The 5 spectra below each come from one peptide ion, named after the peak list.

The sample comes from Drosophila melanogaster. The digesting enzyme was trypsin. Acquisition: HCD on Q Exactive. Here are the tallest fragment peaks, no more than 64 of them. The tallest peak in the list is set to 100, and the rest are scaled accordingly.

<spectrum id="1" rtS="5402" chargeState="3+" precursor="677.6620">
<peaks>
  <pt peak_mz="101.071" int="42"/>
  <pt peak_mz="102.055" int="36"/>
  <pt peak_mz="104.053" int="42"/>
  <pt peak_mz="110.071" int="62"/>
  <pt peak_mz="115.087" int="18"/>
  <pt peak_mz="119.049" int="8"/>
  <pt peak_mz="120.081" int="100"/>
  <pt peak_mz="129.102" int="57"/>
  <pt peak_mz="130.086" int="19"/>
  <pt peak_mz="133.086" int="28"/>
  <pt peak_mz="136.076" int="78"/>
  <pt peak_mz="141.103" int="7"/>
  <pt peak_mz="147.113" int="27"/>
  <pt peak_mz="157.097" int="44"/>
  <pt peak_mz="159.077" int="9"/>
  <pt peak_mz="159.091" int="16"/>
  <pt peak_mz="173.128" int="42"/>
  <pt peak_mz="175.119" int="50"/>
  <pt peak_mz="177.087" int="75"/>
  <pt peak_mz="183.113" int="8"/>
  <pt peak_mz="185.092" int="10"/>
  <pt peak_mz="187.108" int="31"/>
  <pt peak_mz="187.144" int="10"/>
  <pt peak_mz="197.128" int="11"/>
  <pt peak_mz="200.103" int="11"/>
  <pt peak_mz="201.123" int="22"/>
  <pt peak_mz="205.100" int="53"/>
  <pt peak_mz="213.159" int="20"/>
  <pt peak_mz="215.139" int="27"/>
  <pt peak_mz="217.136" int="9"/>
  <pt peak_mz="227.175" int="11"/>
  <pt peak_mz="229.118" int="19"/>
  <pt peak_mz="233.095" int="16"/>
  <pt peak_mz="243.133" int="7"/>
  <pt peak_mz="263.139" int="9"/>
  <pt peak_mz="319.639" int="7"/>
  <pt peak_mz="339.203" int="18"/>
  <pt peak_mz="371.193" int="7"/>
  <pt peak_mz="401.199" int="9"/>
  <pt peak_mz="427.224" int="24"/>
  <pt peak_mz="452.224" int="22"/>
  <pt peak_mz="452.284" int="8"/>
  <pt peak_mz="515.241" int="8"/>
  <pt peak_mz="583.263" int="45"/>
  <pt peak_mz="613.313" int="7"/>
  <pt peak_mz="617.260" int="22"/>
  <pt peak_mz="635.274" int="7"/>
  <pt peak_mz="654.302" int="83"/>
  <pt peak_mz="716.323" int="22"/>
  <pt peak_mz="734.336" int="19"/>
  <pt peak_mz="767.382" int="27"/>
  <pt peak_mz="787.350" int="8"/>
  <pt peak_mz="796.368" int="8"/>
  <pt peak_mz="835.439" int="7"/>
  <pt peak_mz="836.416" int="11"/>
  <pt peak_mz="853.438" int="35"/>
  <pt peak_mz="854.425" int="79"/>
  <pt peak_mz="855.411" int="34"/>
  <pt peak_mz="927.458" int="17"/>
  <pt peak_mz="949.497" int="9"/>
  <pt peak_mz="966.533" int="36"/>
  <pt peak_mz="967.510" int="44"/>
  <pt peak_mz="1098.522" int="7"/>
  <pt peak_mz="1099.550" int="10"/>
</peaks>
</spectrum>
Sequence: TMTTEAVAQMLSIAMYNR
P(correct): 99%
Modified residues: none
Monoisotopic mass: 2029.9635 Da
Matched intensity: 44%
Peak annotations:
- 101.071: immonium Q
- 102.055: immonium E
- 104.053: immonium M
- 136.076: immonium Y
- 175.119: y(1)
- 205.100: a(2)
- 233.095: b(2)
- 371.193: int(EAVA)
- 401.199: int(TEAV)
- 452.224: y(3)
- 583.263: y(4)
- 617.260: b(6)-H2O
- 635.274: b(6)
- 654.302: y(5)
- 716.323: b(7)-H2O
- 734.336: b(7)
- 767.382: y(6)
- 787.350: b(8)-H2O
- 836.416: y(7)-H2O
- 854.425: y(7)
- 949.497: y(8)-H2O
- 967.510: y(8)
- 1098.522: y(9)

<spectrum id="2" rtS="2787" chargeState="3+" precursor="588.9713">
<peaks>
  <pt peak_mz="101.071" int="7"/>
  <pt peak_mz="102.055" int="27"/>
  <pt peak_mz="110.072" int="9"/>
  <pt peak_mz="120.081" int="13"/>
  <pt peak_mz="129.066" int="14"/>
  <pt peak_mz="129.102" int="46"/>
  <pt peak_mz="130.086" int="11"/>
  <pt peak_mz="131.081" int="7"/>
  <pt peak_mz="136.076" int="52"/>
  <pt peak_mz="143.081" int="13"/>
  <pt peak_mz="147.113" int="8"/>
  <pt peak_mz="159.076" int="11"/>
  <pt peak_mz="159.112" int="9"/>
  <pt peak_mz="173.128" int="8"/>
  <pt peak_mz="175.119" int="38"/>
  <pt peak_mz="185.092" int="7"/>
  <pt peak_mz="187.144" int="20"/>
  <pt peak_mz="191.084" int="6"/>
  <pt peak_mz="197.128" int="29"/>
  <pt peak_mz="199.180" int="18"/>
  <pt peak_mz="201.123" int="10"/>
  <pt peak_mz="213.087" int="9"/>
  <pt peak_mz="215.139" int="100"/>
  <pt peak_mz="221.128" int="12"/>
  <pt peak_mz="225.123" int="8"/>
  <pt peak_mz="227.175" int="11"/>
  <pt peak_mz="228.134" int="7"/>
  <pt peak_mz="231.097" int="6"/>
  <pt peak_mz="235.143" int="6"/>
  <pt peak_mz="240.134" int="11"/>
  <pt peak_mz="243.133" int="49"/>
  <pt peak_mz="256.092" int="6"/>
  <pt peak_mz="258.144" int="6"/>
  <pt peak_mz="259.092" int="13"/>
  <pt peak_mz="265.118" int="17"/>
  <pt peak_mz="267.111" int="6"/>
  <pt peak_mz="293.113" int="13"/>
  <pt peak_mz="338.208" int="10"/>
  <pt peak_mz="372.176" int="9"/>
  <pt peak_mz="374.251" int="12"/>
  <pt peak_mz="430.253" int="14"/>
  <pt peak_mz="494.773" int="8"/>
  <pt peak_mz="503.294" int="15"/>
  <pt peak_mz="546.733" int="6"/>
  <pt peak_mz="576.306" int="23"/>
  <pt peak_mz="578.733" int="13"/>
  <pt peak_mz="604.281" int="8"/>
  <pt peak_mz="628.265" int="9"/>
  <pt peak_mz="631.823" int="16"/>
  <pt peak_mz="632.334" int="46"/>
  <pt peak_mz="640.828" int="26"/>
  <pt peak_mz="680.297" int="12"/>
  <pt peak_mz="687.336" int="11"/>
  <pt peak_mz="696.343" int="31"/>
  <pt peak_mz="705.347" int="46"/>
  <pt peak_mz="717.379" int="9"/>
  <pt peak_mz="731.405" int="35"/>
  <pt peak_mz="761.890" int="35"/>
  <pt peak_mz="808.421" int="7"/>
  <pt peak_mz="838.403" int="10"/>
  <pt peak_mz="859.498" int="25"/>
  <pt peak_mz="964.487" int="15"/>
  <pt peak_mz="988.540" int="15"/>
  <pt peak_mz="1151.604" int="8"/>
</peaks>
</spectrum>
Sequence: EIIEEYEKVEEAKR
P(correct): 99%
Modified residues: none
Monoisotopic mass: 1763.8941 Da
Matched intensity: 62%
Peak annotations:
- 102.055: a(1)
- 136.076: immonium Y
- 175.119: y(1)
- 199.180: int(II-CO)
- 215.139: a(2)
- 225.123: b(2)-H2O
- 227.175: int(II)
- 231.097: int(EE-CO)
- 240.134: int(EK-H2O)
- 243.133: b(2)
- 258.144: int(EK)
- 259.092: int(EE)
- 265.118: int(EY-CO)
- 293.113: int(EY)
- 338.208: b(3)-H2O
- 372.176: int(IEE)
- 374.251: y(3)
- 430.253: y(7)++
- 494.773: y(8)++
- 503.294: y(4)
- 576.306: y(9)++
- 632.334: y(5)
- 640.828: y(10)++
- 705.347: y(11)++
- 731.405: y(6)
- 761.890: y(12)++
- 859.498: y(7)
- 988.540: y(8)
- 1151.604: y(9)

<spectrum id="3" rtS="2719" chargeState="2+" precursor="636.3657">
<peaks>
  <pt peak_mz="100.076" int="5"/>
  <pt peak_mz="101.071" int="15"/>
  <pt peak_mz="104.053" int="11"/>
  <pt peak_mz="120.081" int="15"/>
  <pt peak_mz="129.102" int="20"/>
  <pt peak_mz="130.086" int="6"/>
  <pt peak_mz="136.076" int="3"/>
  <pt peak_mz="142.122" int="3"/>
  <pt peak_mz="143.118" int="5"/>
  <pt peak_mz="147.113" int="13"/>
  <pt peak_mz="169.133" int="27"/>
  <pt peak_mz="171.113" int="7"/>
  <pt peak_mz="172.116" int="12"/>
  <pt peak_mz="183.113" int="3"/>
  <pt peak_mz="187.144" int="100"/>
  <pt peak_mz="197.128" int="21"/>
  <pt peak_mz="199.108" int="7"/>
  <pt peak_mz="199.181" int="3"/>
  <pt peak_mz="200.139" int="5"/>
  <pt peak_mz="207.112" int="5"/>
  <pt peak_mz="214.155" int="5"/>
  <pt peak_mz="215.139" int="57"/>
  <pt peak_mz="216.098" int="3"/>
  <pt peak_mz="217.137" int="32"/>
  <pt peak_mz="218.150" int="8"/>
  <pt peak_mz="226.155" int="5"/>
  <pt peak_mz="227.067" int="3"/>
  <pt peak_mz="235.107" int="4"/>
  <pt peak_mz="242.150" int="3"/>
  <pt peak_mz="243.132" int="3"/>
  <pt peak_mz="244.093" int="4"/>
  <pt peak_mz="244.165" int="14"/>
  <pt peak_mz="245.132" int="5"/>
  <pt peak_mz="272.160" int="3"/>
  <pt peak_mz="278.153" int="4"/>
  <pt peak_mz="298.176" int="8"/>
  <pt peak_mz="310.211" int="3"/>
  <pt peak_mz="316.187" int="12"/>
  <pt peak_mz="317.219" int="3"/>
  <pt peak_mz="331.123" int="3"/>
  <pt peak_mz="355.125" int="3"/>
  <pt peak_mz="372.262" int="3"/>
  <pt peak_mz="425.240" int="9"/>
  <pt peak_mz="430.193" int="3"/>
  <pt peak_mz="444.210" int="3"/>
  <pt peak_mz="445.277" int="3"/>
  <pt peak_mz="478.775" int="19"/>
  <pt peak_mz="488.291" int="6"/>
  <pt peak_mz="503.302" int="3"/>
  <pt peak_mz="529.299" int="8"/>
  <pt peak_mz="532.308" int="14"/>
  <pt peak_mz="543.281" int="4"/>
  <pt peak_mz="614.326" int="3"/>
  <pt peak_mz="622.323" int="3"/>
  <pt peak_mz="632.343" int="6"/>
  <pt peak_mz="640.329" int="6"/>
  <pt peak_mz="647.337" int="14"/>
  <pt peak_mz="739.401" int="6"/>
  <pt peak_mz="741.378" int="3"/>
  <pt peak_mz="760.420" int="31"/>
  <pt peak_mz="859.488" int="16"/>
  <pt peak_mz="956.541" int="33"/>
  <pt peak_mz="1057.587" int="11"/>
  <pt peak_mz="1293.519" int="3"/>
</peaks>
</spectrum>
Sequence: TITPVLDSQVAK
P(correct): 99%
Modified residues: none
Monoisotopic mass: 1270.7133 Da
Matched intensity: 69%
Peak annotations:
- 101.071: immonium Q
- 129.102: y(1)-H2O
- 130.086: y(1)-NH3
- 143.118: int(VA-CO)
- 147.113: y(1)
- 171.113: int(VA)
- 187.144: a(2)
- 197.128: b(2)-H2O
- 199.108: int(TP)
- 200.139: y(2)-H2O
- 215.139: b(2)
- 216.098: int(SQ)
- 218.150: y(2)
- 298.176: b(3)-H2O
- 310.211: int(PVL)
- 316.187: b(3)
- 317.219: y(3)
- 331.123: int(DSQ)
- 425.240: int(PVLD)
- 430.193: int(DSQV)
- 444.210: int(LDSQ)
- 445.277: y(4)
- 478.775: y(9)++
- 529.299: y(10)++
- 532.308: y(5)
- 640.329: int(PVLDSQ)
- 647.337: y(6)
- 760.420: y(7)
- 859.488: y(8)
- 956.541: y(9)
- 1057.587: y(10)

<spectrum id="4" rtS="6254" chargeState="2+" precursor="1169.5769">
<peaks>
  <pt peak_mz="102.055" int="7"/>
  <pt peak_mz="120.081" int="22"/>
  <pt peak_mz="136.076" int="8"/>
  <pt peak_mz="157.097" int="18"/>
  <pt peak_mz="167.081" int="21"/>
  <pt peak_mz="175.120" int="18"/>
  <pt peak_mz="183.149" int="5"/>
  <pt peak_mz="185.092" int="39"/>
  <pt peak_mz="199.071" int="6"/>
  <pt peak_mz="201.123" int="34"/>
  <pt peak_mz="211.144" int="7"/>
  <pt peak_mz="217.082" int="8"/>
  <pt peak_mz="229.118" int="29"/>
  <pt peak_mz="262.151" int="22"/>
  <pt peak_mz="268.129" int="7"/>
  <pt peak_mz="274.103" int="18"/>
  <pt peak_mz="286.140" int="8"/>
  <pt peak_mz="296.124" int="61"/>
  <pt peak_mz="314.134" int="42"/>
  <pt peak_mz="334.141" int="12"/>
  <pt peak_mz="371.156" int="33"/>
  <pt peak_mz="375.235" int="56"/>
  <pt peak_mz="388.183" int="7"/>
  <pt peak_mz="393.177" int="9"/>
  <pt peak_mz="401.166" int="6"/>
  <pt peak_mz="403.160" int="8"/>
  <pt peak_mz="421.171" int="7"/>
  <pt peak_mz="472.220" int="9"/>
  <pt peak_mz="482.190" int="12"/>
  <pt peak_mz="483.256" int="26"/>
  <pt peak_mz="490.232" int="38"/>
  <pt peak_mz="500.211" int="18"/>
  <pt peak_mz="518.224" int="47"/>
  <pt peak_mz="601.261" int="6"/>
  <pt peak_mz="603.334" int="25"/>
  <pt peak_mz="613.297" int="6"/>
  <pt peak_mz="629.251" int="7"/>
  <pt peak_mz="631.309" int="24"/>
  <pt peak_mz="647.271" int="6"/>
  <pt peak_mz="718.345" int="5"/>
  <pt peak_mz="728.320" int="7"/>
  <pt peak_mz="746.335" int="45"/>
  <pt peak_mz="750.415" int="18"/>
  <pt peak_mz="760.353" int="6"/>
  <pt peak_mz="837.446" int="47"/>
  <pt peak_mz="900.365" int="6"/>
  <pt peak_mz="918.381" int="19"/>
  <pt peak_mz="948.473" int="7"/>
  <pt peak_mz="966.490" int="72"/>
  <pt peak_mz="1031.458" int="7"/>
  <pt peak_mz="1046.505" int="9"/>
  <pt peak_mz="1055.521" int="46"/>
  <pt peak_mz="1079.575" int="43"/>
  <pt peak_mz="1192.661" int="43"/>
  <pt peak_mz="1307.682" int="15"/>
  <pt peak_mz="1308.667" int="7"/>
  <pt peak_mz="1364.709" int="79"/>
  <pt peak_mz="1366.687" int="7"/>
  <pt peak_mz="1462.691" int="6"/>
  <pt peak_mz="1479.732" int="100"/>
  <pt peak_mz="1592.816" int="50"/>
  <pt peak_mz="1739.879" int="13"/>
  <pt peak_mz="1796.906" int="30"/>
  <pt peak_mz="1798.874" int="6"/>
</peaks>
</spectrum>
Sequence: VEPSEGFIDGDLIESFLDLSR
P(correct): 99%
Modified residues: none
Monoisotopic mass: 2337.1376 Da
Matched intensity: 81%
Peak annotations:
- 102.055: immonium E
- 120.081: immonium F
- 157.097: int(PS-CO)
- 167.081: int(PS-H2O)
- 175.120: y(1)
- 185.092: int(PS)
- 199.071: int(SE-H2O)
- 201.123: a(2)
- 217.082: int(SE)
- 229.118: b(2)
- 262.151: y(2)
- 274.103: int(SEG)
- 286.140: int(IDG)
- 296.124: int(EPS-H2O)
- 314.134: int(EPS)
- 334.141: int(EGF)
- 371.156: int(PSEG)
- 375.235: y(3)
- 401.166: int(IDGD)
- 421.171: int(SEGF)
- 518.224: int(PSEGF)
- 631.309: int(PSEGFI)
- 718.345: a(7)
- 728.320: b(7)-H2O
- 746.335: b(7)
- 750.415: y(6)
- 837.446: y(7)
- 948.473: y(8)-H2O
- 966.490: y(8)
- 1046.505: y(19)-H2O++
- 1055.521: y(19)++
- 1079.575: y(9)
- 1192.661: y(10)
- 1307.682: y(11)
- 1364.709: y(12)
- 1479.732: y(13)
- 1592.816: y(14)
- 1739.879: y(15)
- 1796.906: y(16)

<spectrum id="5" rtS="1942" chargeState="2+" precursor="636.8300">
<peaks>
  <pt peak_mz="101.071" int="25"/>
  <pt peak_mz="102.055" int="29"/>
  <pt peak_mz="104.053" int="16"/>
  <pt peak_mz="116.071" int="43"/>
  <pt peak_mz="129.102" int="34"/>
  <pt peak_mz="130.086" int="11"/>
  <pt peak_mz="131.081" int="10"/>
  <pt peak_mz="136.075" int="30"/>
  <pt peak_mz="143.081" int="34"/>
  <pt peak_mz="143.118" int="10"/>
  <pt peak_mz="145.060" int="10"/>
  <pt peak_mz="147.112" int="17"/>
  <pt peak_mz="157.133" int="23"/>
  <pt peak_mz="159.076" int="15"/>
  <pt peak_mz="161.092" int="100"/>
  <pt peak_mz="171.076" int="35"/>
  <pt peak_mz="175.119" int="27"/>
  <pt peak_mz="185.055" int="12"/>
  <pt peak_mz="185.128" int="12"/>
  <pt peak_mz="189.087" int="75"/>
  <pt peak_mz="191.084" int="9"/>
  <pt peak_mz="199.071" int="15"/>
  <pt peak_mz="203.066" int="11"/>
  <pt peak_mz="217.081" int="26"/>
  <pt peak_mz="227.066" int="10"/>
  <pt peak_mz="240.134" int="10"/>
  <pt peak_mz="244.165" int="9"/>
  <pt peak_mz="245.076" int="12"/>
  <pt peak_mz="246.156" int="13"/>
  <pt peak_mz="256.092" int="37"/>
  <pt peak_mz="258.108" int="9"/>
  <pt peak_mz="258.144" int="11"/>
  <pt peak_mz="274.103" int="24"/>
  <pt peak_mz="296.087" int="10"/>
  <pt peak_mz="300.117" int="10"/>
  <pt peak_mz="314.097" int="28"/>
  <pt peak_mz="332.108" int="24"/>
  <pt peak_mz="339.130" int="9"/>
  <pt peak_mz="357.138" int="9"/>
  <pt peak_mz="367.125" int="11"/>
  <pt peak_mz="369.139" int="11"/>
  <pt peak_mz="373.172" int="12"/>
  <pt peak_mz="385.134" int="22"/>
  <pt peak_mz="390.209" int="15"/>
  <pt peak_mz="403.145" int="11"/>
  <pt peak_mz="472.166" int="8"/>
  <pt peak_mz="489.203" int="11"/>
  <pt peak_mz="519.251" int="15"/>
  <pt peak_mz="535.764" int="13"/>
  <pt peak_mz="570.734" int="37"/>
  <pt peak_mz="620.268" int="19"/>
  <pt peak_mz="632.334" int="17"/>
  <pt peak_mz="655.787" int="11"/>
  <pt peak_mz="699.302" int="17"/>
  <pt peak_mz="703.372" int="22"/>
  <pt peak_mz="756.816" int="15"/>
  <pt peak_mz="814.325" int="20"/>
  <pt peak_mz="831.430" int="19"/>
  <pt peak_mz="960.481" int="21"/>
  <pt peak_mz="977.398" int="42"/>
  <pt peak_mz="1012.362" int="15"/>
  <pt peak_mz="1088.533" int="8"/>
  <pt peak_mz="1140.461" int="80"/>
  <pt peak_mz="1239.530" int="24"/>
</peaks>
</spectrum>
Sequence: ALQEQALESQR
P(correct): 90%
Modified residues: none
Monoisotopic mass: 1271.6470 Da
Matched intensity: 18%
Peak annotations:
- 101.071: immonium Q
- 102.055: immonium E
- 157.133: a(2)
- 175.119: y(1)
- 185.128: b(2)
- 390.209: y(3)
- 519.251: y(4)
- 535.764: y(9)-H2O++
- 632.334: y(5)
- 703.372: y(6)
- 831.430: y(7)
- 960.481: y(8)
- 1088.533: y(9)